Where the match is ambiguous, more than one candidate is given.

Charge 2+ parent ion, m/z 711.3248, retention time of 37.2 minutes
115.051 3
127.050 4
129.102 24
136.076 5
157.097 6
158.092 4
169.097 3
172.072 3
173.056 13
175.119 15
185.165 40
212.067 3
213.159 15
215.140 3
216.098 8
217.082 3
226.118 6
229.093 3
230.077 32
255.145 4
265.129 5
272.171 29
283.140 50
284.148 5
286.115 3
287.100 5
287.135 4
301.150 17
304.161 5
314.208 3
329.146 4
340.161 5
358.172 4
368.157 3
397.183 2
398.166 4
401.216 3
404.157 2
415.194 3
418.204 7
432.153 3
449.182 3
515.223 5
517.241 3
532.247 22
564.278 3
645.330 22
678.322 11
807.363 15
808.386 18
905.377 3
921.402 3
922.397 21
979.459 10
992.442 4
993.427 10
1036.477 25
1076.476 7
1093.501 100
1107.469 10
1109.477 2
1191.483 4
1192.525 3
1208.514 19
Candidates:
  GDGVGGGNYLNNER (confidence 0.99)
PTMs: none | Formula: C57H88N20O23 | Monoisotopic mass: 1420.6331 Da | Mass error: +1.4 ppm | Explained intensity: 53% | Bonds covered: 11 of 13 | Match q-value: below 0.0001 | Protein's organism: Drosophila melanogaster | Measured neutral mass: 1420.635 Da | Residues whose order the peaks leave open: G1-D2, G7-N8
Labelled peaks: {"y1": 175.119, "y2": 304.161, "y3": 418.204, "y4": 532.247, "y5": 645.330, "y6": 808.386, "y8": 979.459, "y9": 1036.477, "y10": 1093.501, "b2": 173.056, "b3": 230.077, "b4": 329.146, "y1-NH3": 158.092, "y2-NH3": 287.135, "y4-NH3": 515.223, "y10-NH3": 1076.476, "b3-H2O": 212.067, "b5-H2O": 368.157, "a4": 301.150, "int GG": 115.051, "int GV-CO": 129.102, "int GV": 157.097, "int GN": 172.072, "int NN": 229.093, "int GGGN": 286.115, "imm Y": 136.076}

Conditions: Source species: Drosophila melanogaster. The peptides result from digestion with trypsin. Note that the data were acquired on Q Exactive with HCD fragmentation.